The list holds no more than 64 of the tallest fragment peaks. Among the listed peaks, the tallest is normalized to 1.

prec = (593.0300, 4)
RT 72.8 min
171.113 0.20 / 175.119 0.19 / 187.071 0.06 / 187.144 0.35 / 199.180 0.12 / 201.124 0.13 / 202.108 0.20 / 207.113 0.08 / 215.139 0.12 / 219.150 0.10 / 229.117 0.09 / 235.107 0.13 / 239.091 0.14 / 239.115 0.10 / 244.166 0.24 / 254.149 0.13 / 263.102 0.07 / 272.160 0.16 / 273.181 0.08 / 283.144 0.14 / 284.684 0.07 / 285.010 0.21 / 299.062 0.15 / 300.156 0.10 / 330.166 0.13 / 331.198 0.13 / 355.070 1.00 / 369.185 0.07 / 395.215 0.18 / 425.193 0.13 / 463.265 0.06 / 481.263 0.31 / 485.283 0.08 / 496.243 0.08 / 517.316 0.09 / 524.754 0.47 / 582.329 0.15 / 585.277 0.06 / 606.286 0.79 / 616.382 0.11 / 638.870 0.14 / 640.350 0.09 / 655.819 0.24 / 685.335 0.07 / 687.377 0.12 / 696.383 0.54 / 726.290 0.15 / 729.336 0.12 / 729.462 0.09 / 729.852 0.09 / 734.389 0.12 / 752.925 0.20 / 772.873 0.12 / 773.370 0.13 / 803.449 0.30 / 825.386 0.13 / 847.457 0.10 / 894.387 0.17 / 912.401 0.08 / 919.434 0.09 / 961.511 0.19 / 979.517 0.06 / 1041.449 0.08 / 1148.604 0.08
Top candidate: THWWDVSFVYGSDEDTLRR (99%)
Modified residues: none
Molecular formula: C107H149N29O33
Monoisotopic mass: 2368.0873 Da
Explained intensity: 29%
Source protein: Alpha-dioxygenase (DOX, D8LJL3)
Residues: 224-242
Stretches of unproven order: T1-H2, W4-D5, S12-D13, E14-D15, T16-R18
Fragment annotation:
mz,ion
606.29,y10(2+)
524.75,y9(2+)
655.82,y11(2+)
175.12,y1
395.22,y6(2+)
894.39,b7-18
726.29,b5
773.37,y13(2+) 13C
425.19,b3
330.17,int. DTL
772.87,y13(2+)
239.12,b2
273.18,y4(2+)
496.24,y8(2+)
1041.45,b8-18
912.40,b7

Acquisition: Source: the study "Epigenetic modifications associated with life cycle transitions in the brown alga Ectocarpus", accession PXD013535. The sample comes from Ectocarpus siliculosus. Sample conditions: strain: Ec32; material: histones from isolated nuclei; extract: acid-extracted histones, SDS-PAGE gel band, protease digest. The digest was prepared with trypsin. Recorded with HCD fragmentation (instrument: Q Exactive HF-X).